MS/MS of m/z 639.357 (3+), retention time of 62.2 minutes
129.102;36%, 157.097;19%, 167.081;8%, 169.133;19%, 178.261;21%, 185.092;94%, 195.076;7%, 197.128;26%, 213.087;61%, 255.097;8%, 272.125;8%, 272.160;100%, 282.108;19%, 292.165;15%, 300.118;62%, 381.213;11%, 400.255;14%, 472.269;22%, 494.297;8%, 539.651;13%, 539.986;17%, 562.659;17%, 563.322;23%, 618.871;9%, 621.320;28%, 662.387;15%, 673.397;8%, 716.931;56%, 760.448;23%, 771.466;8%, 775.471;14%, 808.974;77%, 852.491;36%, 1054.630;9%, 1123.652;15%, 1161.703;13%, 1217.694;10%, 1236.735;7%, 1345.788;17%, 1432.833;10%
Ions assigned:
272.160 y3
185.092 a2
808.974 y15^2
300.118 b3
213.087 b2
716.931 y13^2
852.491 y16^2
197.128 internal PV
760.448 y14^2
563.322 y5
157.097 y2-H2O
282.108 b3-H2O
169.133 internal PV-CO
539.986 y15^3 iso1
292.165 internal YK
662.387 y6
1123.652 y10
775.471 y7
400.255 y4
539.651 y15^3
381.213 internal PSPV
618.871 y11^2
272.125 a3
494.297 internal PSPVL
1236.735 y11
195.076 b2-H2O
What it could be:
  DPSPSPVLGYKIVYKPVG (99%)
Explained intensity: 78%; Bond coverage: 11 of 17; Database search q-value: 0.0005; Measured neutral mass: 1915.049 Da

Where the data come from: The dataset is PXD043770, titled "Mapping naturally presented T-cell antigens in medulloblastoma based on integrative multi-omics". Species sampled: Homo sapiens. Immunopeptidomics atlas of medulloblastoma: HLA class I and class II peptides were immunoprecipitated from tumors of patients and sequenced by LC-MS/MS to find tumor-associated antigens, compared against a benign immunopeptidome database and integrated with transcriptomic and epigenetic data. Each tumor gives HLA class I and, for some, class II eluates, often with repeated injections. The peptides under study were measured in the absence of a protease digestion step. Acquired on Orbitrap Fusion Lumos with HCD.